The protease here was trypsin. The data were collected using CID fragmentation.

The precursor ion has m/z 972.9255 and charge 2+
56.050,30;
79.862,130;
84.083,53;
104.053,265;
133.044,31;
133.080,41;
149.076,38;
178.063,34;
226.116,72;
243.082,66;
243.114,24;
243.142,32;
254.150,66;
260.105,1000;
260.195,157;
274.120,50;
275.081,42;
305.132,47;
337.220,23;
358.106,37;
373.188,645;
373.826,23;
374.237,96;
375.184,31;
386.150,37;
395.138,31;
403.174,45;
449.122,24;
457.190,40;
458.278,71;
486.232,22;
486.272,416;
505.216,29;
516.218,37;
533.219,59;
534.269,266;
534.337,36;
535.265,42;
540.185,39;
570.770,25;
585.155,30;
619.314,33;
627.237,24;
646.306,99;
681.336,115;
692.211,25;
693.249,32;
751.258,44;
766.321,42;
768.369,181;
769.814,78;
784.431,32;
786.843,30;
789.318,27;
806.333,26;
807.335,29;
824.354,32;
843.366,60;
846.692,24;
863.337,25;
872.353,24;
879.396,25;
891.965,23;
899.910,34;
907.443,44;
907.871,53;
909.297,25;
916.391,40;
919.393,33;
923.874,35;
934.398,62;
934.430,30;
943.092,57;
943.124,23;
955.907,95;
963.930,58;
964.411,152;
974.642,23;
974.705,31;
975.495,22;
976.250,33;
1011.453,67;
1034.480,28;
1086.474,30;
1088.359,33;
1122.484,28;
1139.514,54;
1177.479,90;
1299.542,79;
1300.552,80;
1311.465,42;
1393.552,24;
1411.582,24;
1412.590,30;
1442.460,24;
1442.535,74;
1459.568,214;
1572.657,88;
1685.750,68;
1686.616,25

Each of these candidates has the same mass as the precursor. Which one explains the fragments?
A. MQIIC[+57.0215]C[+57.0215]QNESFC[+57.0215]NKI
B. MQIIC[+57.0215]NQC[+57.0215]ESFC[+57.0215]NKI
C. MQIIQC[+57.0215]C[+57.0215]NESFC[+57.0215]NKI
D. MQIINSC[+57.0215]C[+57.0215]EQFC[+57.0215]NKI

It's A: MQIIC[+57.0215]C[+57.0215]QNESFC[+57.0215]NKI.

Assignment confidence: confident, 99%
Assignments:
b2: 260.105
b3: 373.188
b4: 486.272
y4: 534.269
immonium M: 104.053
y11: 1459.568
y6: 768.369
y2: 260.195
prec-NH3²⁺: 964.411
y5: 681.336
b5: 646.306
y3: 374.237
b9: 1177.479
y12: 1572.657
y10+i: 1300.552
y10: 1299.542
y11-NH3: 1442.535
a4: 458.278
y13: 1685.750
y8: 1011.453
b2-NH3: 243.082
b7: 934.398
y13²⁺: 843.366
prec-H2O²⁺: 963.930
y9: 1139.514
internal IC[+57.0215]: 274.120
internal C[+57.0215]NK: 403.174
internal C[+57.0215]N: 275.081
b7-H2O: 916.391
immonium C(cam): 133.044
internal SFC[+57.0215]: 395.138
y12²⁺: 786.843
b11+i: 1412.590
y9-NH3: 1122.484
b6-NH3: 789.318
b6: 806.333
y7-H2O: 879.396
b11-H2O: 1393.552
b11: 1411.582